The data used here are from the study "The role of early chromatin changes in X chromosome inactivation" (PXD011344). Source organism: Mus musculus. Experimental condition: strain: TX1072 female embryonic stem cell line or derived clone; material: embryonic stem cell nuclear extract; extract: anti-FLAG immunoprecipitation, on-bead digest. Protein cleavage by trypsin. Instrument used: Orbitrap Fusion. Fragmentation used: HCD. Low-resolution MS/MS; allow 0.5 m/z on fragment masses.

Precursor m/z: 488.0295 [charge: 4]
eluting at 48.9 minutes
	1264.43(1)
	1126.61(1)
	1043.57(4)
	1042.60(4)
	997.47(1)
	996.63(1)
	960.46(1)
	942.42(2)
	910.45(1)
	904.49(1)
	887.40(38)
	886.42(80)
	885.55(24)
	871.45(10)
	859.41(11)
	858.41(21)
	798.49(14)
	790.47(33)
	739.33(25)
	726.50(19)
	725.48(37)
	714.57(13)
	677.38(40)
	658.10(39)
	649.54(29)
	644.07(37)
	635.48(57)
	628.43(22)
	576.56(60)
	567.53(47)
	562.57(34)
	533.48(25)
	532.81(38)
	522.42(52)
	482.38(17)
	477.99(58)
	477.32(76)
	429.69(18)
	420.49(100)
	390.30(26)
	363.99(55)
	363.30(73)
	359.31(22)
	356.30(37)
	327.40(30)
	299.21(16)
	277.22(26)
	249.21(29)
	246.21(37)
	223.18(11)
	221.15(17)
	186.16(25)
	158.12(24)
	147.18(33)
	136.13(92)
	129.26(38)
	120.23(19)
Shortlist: {"RLGLERNPQSYLYLVK": "firm, 99%"}
Mods: none; Elemental formula: C89H145N25O24; Precursor error: -0.3 ppm; Intensity explained: 50%; Protein: Unconventional myosin-Ic (Myo1c, Q9WTI7); Protein positions: 254-269; Protein's organism: Mus musculus; Observed mass: 1948.089 Da; Residues whose order the peaks leave open: R1-G3, E5-R6, P8-Q9
What each peak is: a1 = 129.26, Y immonium = 136.13, y1 = 147.18, b4 2+ = 221.15, y2 = 246.21, a3 = 299.21, b3 = 327.40, y3 = 359.31, b6 2+ = 363.30, b7 2+ = 420.49, y4 = 522.42, b9 2+ = 532.81, b10-H2O 2+ = 567.53, b10 2+ = 576.56, y5 = 635.48, b11 2+ = 658.10, b12 2+ = 714.57, b6 = 725.48, b6 M+1 = 726.50, y6 = 798.49, y7 = 885.55